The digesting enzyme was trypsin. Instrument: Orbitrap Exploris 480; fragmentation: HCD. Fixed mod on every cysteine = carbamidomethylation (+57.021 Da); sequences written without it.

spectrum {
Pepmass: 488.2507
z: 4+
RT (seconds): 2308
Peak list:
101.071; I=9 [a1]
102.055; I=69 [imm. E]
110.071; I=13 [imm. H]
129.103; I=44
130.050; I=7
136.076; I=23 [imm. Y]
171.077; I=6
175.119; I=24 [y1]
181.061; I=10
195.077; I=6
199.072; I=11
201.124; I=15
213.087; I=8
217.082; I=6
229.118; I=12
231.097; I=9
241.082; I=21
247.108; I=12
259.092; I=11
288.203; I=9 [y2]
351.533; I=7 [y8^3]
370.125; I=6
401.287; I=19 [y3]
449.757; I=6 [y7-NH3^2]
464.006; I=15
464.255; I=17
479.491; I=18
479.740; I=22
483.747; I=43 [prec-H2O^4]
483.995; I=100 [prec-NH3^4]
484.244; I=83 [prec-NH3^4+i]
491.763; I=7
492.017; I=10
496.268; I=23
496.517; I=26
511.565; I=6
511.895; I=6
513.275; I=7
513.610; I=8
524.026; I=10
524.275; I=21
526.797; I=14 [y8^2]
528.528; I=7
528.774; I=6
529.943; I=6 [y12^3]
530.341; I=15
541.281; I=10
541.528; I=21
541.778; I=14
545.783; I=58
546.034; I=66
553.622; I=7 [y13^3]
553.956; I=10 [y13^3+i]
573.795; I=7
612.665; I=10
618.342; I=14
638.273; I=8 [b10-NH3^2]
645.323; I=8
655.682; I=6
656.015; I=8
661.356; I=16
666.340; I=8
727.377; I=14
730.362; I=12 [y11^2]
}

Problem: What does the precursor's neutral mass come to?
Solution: The calculation (m/z − 1.00728) × 4 returns 1948.974 Da.

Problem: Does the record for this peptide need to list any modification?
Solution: None.

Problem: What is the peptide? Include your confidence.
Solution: QYAKEYDHQEKELIR, 99%

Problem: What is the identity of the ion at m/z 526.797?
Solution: Peak m/z 526.797 -> y8^2: the last 8 residues (HQEKELIR), charge 2+.

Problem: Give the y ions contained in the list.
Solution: y1, y2, y3, y8, y11, y12 and y13.

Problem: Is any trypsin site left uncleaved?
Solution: Missed sites: 2, after K4 and K11.